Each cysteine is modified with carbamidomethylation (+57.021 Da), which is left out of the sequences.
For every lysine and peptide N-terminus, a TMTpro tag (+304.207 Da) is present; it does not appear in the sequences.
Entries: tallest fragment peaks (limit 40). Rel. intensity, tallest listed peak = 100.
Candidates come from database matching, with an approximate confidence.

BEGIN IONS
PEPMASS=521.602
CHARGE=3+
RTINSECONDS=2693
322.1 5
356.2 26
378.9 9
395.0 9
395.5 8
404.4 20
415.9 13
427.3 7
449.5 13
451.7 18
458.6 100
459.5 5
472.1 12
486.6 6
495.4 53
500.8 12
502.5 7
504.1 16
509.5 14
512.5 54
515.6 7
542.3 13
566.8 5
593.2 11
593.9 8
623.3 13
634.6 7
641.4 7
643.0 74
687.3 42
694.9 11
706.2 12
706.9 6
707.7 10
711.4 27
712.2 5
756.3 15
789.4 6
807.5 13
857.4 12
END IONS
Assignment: GACLTLTDHDR
Chance of being right: 99%
Mods: only the fixed ones; Formula: C58[13C]7H108N18[15N]2O22S; Calculated monoisotopic mass: 1561.7843 Da; Cleavages seen: 7 of 10; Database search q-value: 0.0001; Protein: Trafficking protein particle complex 8 (Trappc8, A0A286YCX6); Protein positions: 337-347; Precursor neutral mass: 1561.784 Da
Fragment assignments:
* 322.1 = y5++
* 378.9 = y6++
* 404.4 = b5++
* 427.3 = y3
* 502.5 = b7-H2O++
* 515.6 = precursor-H2O+++
* 542.3 = y4
* 593.2 = b3
* 643.0 = y5
* 694.9 = b10++
* 706.2 = b4
* 756.3 = y6
* 789.4 = b5-H2O
* 807.5 = b5
* 857.4 = y7

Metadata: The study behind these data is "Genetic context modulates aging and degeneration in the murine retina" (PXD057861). Derived from Mus musculus. Sample conditions: material: retina; mixed conditions: nine mouse strains at 4, 12 and 18 months, both sexes, plus pooled carrier channel. For digestion, trypsin was used. Acquired on Orbitrap Eclipse with CID. Fragments were measured at unit resolution, so match them within 0.5 m/z.